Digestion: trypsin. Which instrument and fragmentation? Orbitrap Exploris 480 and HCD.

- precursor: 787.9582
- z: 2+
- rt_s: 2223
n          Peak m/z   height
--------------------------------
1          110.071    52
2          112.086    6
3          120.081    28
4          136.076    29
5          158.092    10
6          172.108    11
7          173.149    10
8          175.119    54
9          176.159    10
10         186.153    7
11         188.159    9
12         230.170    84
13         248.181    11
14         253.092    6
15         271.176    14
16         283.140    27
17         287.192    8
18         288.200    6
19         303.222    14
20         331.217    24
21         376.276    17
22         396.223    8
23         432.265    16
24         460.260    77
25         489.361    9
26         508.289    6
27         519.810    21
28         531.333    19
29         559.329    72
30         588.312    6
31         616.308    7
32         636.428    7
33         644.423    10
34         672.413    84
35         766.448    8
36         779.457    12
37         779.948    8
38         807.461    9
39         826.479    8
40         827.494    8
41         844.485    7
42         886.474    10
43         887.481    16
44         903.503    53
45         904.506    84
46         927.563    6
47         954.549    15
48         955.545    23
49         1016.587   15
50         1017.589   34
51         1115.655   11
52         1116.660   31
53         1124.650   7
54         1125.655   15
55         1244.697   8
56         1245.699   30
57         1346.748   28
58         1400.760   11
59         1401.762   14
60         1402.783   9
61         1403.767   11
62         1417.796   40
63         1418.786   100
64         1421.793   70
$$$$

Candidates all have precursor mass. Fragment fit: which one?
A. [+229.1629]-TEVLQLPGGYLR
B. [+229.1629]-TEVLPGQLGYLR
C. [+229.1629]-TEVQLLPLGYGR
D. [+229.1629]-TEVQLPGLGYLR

Candidate B: [+229.1629]-TEVLPGQLGYLR. Matched b and y ions: 12 for A, 14 for B, 7 for C and 11 for D.

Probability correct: 99%
Fragment annotation: imm R-NH3 = 112.086, imm Y = 136.076, y1-NH3 = 158.092, y1 = 175.119, intact tag = 230.170, y2-NH3 = 271.176, int PGQ = 283.140, y2 = 288.200, a1 = 303.222, b1 = 331.217, int LPGQ = 396.223, a2 = 432.265, b2 = 460.260, y4 = 508.289, a3 = 531.333, b3 = 559.329, int PGQLGY = 616.308, b4 = 672.413, b6 = 826.479, y8-NH3 = 886.474, y8 = 903.503, b7 = 954.549, y9 = 1016.587, y10 = 1115.655, b9 = 1124.650, y11 = 1244.697